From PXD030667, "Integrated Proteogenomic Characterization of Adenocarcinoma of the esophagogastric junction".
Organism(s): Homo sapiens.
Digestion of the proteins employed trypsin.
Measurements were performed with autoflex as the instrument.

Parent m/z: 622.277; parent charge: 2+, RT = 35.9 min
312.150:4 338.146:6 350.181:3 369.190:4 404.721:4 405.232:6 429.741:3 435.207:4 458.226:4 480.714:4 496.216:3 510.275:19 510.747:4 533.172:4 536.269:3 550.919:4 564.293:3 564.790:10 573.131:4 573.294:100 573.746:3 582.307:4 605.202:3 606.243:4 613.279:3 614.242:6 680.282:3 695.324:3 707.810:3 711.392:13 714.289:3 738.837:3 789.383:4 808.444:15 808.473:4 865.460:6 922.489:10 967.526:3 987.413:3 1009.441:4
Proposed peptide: GS(+79.97)PGGPPPGWVR (90%)
Mods: phosphorylation on S2
Calculated mass: 1242.5547 Da
Share of listed intensity explained: 61%
Cleavages seen: 5 of 11
Source protein: Nitric oxide synthase 3 (NOS3, P29474)
Protein's organism: Homo sapiens
Precursor neutral mass: 1242.539 Da
Peak assignments:
- 338.146: b5-H3PO4
- 404.721: y7 2+
- 435.207: b6-H3PO4
- 510.275: y10 2+
- 533.172: b6
- 573.294: p-H3PO4 2+
- 613.279: p-H2O 2+
- 711.392: y6
- 808.444: y7
- 865.460: y8
- 922.489: y9